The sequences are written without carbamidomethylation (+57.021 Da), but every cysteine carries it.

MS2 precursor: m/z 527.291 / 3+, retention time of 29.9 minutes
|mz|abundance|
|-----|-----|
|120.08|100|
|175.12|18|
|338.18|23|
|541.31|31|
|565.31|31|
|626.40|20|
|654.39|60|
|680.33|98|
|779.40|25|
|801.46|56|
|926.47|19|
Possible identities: {"GRDVLLFVDNIYR": "99%"}
PTMs: none; Formula: C72H114N20O20; Share of listed intensity explained: 100%; Backbone bonds with an ion: 7 of 12; Measured neutral mass: 1578.851 Da; Order taken from the database: G1-L5, N10-I11
Identified fragments: 175.12 is y1, 338.18 is y2, 565.31 is y4, 680.33 is y5, 779.40 is y6, 926.47 is y7, 541.31 is b5, 654.39 is b6, 801.46 is b7, 626.40 is a6, 120.08 is immonium F

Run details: Metaproteomic analysis of biological traces recovered from historical garments to identify proteins from humans, microbes and other organisms. Thirteen textile samples were analysed. Sample details: material: biological traces on historical clothing; extract: SDS-PAGE single band, trypsin digest. For digestion, trypsin was used. These spectra were measured on Orbitrap Astral.